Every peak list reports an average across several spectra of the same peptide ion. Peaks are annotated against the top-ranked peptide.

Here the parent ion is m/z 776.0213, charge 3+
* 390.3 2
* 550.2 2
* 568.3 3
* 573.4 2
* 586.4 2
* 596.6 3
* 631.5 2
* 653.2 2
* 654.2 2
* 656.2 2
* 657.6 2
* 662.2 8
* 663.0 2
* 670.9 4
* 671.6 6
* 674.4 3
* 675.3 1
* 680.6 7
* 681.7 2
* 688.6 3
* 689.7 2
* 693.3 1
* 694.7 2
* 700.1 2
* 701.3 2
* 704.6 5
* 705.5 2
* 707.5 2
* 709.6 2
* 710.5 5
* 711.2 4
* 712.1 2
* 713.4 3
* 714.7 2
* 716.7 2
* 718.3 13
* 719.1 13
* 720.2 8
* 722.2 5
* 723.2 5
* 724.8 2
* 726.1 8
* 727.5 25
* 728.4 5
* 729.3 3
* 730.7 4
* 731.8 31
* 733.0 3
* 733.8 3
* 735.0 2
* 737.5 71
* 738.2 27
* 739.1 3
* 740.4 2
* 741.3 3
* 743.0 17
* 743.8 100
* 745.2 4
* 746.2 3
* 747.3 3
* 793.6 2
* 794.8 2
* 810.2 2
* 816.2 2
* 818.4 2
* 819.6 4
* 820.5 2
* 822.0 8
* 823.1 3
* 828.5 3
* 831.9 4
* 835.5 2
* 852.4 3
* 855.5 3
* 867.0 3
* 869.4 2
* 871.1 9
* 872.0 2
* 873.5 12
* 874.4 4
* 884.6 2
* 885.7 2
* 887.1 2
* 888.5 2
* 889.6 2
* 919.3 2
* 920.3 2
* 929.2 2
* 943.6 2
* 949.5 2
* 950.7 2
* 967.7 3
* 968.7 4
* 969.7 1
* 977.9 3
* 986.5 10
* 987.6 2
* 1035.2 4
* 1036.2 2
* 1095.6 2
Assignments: 873.5 is y7, 986.5 is y8 +I, 737.5 is y12++, 871.1 is y14++ +HE, 586.4 is b5, 852.4 is b7 +HE, 1095.6 is b9 +DK, 727.5 is b12++ +NMI, 674.4 is y6-H3PO4, 822.0 is y14-H3PO4++, 662.2 is b11-H2O++, 718.3 is b18+++ or b12-H2O++, 743.8 is p-H3PO4+++, 675.3 is y6-H3PO4 isotope, 874.4 is y7 isotope, 987.6 is y8 isotope
Top candidate: EKNTIHEDKNMITTNS(ph)NTR
Reliability: 70%
Next best: EKNTIHEDKNMITT(ph)NSNTR 10%; EKNTIHEDKNMIT(ph)TNSNTR 10%; EKNTIHEDKNMITTNSNT(ph)R 5%
These differ only in where the modification sits.

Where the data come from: Derived from Plasmodium falciparum. Fragmentation by CID. Fragment masses are of low resolution, good to about 0.5 m/z.